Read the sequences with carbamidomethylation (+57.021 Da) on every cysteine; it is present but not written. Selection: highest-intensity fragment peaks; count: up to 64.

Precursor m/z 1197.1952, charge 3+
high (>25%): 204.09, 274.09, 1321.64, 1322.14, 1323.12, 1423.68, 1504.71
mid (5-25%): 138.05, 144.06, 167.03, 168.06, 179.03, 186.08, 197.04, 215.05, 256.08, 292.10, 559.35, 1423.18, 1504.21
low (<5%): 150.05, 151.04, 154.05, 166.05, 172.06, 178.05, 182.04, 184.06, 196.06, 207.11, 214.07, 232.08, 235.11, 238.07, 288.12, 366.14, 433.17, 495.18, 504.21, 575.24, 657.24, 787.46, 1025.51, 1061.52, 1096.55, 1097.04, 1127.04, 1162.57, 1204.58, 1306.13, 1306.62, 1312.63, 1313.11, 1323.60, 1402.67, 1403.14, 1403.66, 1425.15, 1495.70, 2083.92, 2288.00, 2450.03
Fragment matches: none made
Shortlist: unknown

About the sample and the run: This one is from Mus musculus. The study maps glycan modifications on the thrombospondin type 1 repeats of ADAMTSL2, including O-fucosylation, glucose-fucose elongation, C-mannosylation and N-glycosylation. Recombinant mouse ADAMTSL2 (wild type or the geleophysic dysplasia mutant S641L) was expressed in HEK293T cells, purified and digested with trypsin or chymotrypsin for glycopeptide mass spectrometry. The sample: strain: HEK293T (expression host); material: purified recombinant ADAMTSL2-Myc-6xHis protein. The protease used was chymotrypsin. The spectra come from Q Exactive, and fragmentation was by HCD.